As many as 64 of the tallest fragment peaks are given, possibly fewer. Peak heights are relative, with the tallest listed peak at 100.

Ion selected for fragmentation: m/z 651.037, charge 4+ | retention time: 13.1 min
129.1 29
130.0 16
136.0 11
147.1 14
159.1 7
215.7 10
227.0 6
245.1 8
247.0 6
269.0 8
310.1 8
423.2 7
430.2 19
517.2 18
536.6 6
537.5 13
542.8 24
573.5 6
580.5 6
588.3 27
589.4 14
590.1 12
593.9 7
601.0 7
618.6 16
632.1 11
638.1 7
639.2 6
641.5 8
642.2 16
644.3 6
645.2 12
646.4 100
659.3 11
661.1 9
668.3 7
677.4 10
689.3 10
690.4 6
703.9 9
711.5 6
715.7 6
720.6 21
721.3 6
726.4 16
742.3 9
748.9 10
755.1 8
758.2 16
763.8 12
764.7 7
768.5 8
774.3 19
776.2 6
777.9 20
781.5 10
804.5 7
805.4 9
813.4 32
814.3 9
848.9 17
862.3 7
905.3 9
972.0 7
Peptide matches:
- M(+15.99)HLQNTHNTMESNAAMDAASPASR | tentative, 55%
- MHLQNTHNTM(+15.99)ESNAAMDAASPASR | tentative, 45%
Localization is not certain.
Peak identities for the first candidate: [(646.4, "prec-H2O++++"), (813.4, "b14++"), (588.3, "y6"), (542.8, "b14+++"), (777.9, "b13++"), (774.3, "y8"), (430.2, "y4"), (517.2, "y5"), (848.9, "b15++"), (589.4, "y6 isotope"), (659.3, "y7"), (215.7, "y4++"), (677.4, "b11++"), (689.3, "y14++"), (905.3, "y9"), (805.4, "y16++"), (755.1, "y15++"), (245.1, "y2-NH3"), (862.3, "y17++"), (972.0, "b17++")]

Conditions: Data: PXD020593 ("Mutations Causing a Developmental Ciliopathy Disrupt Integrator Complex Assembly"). Organisms in this study: Drosophila melanogaster and Homo sapiens. The protein sample was treated with trypsin for digestion. Instrument = Orbitrap Fusion. Fragment tolerance: 0.5 m/z.